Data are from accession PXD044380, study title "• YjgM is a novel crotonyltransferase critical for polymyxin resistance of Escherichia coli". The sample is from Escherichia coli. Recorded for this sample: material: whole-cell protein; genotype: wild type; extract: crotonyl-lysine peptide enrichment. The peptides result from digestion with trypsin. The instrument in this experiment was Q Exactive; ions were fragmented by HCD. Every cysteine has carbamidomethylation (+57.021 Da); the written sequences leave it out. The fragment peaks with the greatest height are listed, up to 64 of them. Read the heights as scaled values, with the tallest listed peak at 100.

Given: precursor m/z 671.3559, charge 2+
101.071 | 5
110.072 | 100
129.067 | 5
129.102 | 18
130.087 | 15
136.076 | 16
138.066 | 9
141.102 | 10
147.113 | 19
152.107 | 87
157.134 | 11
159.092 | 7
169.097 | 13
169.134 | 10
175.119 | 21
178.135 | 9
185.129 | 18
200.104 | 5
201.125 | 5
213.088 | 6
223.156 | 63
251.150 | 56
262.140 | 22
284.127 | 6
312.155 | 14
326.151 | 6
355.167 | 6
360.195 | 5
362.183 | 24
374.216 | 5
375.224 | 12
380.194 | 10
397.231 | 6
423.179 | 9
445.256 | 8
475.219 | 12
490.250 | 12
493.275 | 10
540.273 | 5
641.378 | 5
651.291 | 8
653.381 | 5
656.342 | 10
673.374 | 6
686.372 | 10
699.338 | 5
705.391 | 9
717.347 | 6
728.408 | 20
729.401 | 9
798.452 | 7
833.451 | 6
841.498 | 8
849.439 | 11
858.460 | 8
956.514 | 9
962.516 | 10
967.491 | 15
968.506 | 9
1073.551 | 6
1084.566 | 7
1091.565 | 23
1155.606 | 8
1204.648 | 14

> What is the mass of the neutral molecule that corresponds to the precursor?
Computed: 1340.697 Da. Method: (m/z − 1.00728) × 2.

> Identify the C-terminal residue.
K = lysine.

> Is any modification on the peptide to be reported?
Yes. Modification(s): crotonylation on K6.

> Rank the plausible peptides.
{"HLELYK[Crotonyl]DIDK": 0.99}

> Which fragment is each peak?
mz,ion
147.113,y1
262.140,y2
375.224,y3
490.250,y4
686.372,y5
849.439,y6
962.516,y7
1091.565,y8
1204.648,y9
251.150,b2
380.194,b3
493.275,b4
656.342,b5
967.491,b7
129.102,y1-H2O
130.087,y1-NH3
1073.551,y8-H2O
362.183,b3-H2O
223.156,a2
312.155,internal K[Crotonyl]D
360.195,internal YK[Crotonyl]
475.219,internal YK[Crotonyl]D
110.072,Imm-H
136.076,Imm-Y